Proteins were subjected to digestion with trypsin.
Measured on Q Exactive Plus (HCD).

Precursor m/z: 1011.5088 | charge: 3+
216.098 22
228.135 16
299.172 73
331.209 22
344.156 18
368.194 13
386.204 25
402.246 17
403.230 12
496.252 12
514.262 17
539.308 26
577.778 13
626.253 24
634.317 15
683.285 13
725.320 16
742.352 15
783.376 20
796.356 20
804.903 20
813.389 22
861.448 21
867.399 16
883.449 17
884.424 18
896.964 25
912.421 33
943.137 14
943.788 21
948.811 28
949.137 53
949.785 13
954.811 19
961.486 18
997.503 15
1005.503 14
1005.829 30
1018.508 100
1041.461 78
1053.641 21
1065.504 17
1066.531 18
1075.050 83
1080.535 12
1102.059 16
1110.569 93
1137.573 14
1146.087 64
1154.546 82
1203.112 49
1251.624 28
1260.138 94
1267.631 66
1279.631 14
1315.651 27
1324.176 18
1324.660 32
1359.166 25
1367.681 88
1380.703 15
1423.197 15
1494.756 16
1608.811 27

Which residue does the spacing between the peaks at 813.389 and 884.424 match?
The gap is 71.035, which matches alanine (A), residue mass 71.037.

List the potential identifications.
AVQSQNNAAINEALNNLLIEEEDHAGVR, firm, 99%

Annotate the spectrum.
y3 (331.209), y4 (402.246), y5 (539.308), y7 (783.376), y8 (912.421), y9 (1041.461), y10 (1154.546), y10^2+ (577.778), y11 (1267.631), y11^2+ (634.317), y12 (1380.703), y13 (1494.756), y14 (1608.811), y14^2+ (804.903), y15^2+ (861.448), y16^2+ (896.964), y17^2+ (961.486), y18^2+ (1018.508), y19^2+ (1075.050), y20^2+ (1110.569), y21^2+ (1146.087), y22^2+ (1203.112), y23^2+ (1260.138), y25^2+ (1367.681), y26^3+ (954.811), b3 (299.172), b4 (386.204), b5 (514.262), b7 (742.352), b8 (813.389), b9 (884.424), b10 (997.503), y19-NH3^2+ (1066.531), y20-NH3^2+ (1102.059), y21-NH3^2+ (1137.573), y23-NH3^2+ (1251.624), y24-NH3^2+ (1315.651), y25-NH3^2+ (1359.166), y26-NH3^2+ (1423.197), b4-H2O (368.194), b5-H2O (496.252), b7-NH3 (725.320), b8-NH3 (796.356), b9-NH3 (867.399), prec-H2O^3+ (1005.503), prec-NH3^3+ (1005.829), int. QS (216.098), int. VQ (228.135), int. QSQ (344.156)